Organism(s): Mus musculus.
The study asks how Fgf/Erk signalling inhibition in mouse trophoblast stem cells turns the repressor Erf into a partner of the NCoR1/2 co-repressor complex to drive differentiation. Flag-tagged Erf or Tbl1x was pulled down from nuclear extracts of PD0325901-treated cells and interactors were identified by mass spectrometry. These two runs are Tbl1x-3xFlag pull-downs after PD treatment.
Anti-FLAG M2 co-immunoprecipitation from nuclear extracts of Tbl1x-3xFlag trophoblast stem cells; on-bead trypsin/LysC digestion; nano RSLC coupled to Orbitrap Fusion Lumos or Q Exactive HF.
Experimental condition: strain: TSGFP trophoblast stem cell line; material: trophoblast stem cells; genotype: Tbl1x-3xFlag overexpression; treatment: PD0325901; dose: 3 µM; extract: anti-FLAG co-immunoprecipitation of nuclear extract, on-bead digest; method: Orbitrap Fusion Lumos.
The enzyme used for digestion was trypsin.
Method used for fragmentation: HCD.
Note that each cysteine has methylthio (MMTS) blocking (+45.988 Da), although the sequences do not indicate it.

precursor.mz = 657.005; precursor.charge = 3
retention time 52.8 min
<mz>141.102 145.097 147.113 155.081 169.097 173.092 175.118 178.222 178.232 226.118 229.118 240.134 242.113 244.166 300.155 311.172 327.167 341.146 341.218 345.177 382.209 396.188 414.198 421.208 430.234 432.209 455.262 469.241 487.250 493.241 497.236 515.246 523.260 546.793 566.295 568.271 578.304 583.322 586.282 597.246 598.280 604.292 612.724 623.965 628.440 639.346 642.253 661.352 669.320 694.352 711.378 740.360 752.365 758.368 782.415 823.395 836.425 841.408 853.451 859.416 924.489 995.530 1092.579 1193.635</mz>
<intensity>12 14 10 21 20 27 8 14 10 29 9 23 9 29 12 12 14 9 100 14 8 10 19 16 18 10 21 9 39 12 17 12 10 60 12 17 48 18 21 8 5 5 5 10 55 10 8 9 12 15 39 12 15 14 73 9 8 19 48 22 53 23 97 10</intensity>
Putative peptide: ATATSTAATTPAAAAQQNPPK, 99%
Modifications: none
Chemical formula: C82H137N25O31
Monoisotopic mass: 1967.9912 Da
Share of listed intensity explained: 68%
Bonds covered: 16 of 20
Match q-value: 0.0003
Species: Mus musculus
Measured neutral mass: 1967.993 Da
Order not fixed by the main ion series: A1-T2, A3-T4, T6-A7, A8-T9
Fragment matches: int(PA-CO) (141.102), a2 (145.097), y1 (147.113), b2-H2O (155.081), int(PA) (169.097), b2 (173.092), b3-H2O (226.118), int(PAA) (240.134), y2 (244.166), int(TTP) (300.155), int(PAAA) (311.172), b4-H2O (327.167), y3 (341.218), b4 (345.177), int(PAAAA) (382.209), b5-H2O (414.198), b5 (432.209), y4 (455.262), b6-H2O (515.246), y11++ (546.793), y5-NH3 (566.295), y5 (583.322), b7-H2O (586.282), b7 (604.292), y6-NH3 (694.352), y6 (711.378), b9-H2O (758.368), y7 (782.415), y8-NH3 (836.425), y8 (853.451), b10-H2O (859.416), y9 (924.489), y10 (995.530), y11 (1092.579), y12 (1193.635)